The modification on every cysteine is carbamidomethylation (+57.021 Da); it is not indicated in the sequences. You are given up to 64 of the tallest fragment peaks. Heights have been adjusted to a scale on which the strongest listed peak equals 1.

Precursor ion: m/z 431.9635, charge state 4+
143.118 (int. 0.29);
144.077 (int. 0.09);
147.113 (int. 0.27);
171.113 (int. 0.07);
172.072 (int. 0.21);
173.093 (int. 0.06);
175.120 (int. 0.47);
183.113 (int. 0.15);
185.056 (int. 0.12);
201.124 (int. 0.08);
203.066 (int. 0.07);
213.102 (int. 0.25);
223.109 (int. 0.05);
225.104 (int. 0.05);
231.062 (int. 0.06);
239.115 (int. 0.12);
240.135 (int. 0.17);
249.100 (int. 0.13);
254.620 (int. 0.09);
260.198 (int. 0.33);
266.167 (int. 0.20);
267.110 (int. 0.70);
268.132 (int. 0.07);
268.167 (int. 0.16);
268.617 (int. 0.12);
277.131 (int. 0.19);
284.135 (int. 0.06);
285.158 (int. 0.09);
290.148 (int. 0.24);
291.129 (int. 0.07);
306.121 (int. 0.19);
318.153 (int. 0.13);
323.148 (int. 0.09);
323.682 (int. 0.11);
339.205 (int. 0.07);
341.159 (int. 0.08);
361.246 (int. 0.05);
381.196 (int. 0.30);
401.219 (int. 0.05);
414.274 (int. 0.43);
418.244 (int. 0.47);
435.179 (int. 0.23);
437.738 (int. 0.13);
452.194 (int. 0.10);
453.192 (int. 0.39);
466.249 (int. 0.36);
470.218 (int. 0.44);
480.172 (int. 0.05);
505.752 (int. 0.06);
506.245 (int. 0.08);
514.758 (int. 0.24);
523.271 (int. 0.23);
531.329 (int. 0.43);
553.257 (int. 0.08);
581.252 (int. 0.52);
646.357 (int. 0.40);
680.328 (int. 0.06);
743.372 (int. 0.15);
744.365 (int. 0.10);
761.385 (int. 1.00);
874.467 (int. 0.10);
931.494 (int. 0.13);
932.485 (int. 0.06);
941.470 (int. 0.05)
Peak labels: 143.118 -> GL-CO internal; 144.077 -> NG-CO internal; 171.113 -> GL internal; 172.072 -> NG internal; 175.120 -> y1; 203.066 -> DD-CO internal; 231.062 -> DD internal; 239.115 -> a2; 249.100 -> b2-H2O; 266.167 -> y4++; 267.110 -> b2; 285.158 -> NGL internal; 290.148 -> y2; 291.129 -> b4++; 323.682 -> y5++; 381.196 -> y6++; 401.219 -> y3-NH3; 418.244 -> y3; 435.179 -> b3-H2O; 437.738 -> y7++; 453.192 -> b3; 466.249 -> y8++; 514.758 -> y9-NH3++; 523.271 -> y9++; 531.329 -> y4; 553.257 -> a4; 581.252 -> b4; 646.357 -> y5; 743.372 -> y6-H2O; 744.365 -> y6-NH3; 761.385 -> y6; 874.467 -> y7; 931.494 -> y8
Rank 1: HEWQVNGLDDIKDR (confident)
Error: -1.7 ppm; Explained intensity: 67%; Bonds covered: 12 of 13; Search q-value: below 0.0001; From protein: Cofilin-2 (Cfl2, P45591); Species: Mus musculus; Residues the ladder does not order: H1-E2

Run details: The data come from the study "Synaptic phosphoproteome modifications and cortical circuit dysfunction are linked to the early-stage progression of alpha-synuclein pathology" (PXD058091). Organism of origin: Mus musculus. Conditions of this sample: strain: C57; material: sensorimotor cortex homogenate; treatment: alpha-synuclein preformed fibrils; time: 3 months post-injection; extract: phosphopeptide enrichment (PolyMAC). Proteolysis was carried out with trypsin. Fragmentation: HCD; instrument: Orbitrap Fusion Lumos.